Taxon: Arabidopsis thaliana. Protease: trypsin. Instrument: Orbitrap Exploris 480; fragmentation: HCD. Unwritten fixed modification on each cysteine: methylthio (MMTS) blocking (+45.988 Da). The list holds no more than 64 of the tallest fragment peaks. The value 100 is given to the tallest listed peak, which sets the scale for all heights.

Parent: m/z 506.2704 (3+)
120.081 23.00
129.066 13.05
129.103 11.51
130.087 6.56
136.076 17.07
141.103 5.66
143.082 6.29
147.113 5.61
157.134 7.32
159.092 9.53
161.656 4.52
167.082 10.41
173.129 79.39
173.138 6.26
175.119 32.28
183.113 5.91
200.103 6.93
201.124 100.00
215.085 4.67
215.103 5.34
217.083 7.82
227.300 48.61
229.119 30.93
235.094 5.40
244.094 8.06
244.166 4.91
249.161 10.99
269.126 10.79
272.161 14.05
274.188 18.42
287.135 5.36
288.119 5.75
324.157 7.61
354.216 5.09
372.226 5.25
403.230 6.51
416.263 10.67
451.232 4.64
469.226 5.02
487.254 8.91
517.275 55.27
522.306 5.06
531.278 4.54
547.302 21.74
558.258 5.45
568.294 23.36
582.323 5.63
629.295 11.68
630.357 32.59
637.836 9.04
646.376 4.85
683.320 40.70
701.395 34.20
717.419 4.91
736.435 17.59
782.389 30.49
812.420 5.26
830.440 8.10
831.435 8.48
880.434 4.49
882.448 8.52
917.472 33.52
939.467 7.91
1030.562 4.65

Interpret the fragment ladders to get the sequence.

A neutral mass of 1515.789 Da follows from the precursor at m/z 506.2704 with charge 3+.

y series | from C-terminus | start H2O + H+ (19.018):
y1 175.119: +156.101 = R
y2 274.188: +99.069 = V
y3 403.230: +129.042 = E
y4 517.275: +114.045 = N
y5 630.357: +113.082 = L/I
y6 701.395: +71.038 = A
y7 830.440: +129.045 = E
y8 917.472: +87.032 = S
y9 1030.562: +113.090 = L/I
Subtracting the last y ion from MH+: 486.23 = an unread stretch

b ladder, starting at 1.007 for a proton, read from the N-terminus:
b2 201.124: +200.117 = a gap, perhaps L/I + S, or T + V
b3 272.161: +71.037 = A
b? 487.254: +215.093 = a gap, perhaps N + T, or Q + S

Reading, N- to C-terminus: (200.117 Da)A(215.093 Da)LSEALNEVR (unresolved stretches are given as masses). Read L as L or I.

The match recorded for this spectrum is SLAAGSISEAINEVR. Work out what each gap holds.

200.117: SL, 200.116 by calculation
215.093: AGS, 215.091 by calculation
Total: 1515.789 Da calculated, 1515.789 Da from the precursor.

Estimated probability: 99%
Interpreted peaks: 175.119 (y1) | 274.188 (y2) | 403.230 (y3) | 517.275 (y4) | 630.357 (y5) | 701.395 (y6) | 830.440 (y7) | 917.472 (y8) | 1030.562 (y9) | 201.124 (b2) | 272.161 (b3) | 487.254 (b6) | 183.113 (b2-H2O) | 582.323 (b7-H2O) | 173.129 (a2) | 244.166 (a3) | 129.066 (int(AG)) | 143.082 (int(AA)) | 200.103 (int(AAG)) | 217.083 (int(SE)) | 229.119 (int(EV)) | 244.094 (int(NE)) | 287.135 (int(AAGS)) | 288.119 (int(SEA))